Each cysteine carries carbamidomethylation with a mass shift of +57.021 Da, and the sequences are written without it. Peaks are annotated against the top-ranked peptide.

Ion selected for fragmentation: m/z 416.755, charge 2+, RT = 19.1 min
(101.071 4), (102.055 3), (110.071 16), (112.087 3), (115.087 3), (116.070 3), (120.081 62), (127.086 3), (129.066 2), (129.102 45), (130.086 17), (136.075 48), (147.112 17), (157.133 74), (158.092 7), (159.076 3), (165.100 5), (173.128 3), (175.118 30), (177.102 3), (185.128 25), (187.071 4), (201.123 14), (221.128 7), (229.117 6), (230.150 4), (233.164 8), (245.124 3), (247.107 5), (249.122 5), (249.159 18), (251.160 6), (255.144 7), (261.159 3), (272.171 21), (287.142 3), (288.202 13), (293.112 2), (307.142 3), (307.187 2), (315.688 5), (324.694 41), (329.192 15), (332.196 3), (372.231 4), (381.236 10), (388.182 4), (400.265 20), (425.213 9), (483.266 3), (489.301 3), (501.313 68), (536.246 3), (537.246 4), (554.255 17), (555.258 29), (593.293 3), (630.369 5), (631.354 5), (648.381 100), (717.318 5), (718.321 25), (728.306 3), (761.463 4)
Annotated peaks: 175.118 -> y1; 272.171 -> y2; 400.265 -> y3; 501.313 -> y4; 251.160 -> y4++; 648.381 -> y5; 324.694 -> y5++; 761.463 -> y6; 381.236 -> y6++; 185.128 -> b2; 332.196 -> b3; 158.092 -> y1-NH3; 255.144 -> y2-NH3; 630.369 -> y5-H2O; 631.354 -> y5-NH3; 315.688 -> y5-H2O++; 372.231 -> y6-H2O++; 157.133 -> a2; 221.128 -> int(FT-CO); 230.150 -> int(TK); 233.164 -> int(LF-CO); 249.122 -> int(FT); 261.159 -> int(LF); 112.087 -> R-NH3 immonium; 120.081 -> F immonium
Shortlist:
* ALFTKPR, confident
Molecular formula: C39H65N11O9
Monoisotopic mass: 831.4967 Da
Cleavages seen: 6 of 6
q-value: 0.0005
Neutral mass: 831.495 Da
Order not fixed by the main ion series: none

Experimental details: Proteolytic enzyme: trypsin. Instrument of acquisition: Q Exactive HF-X.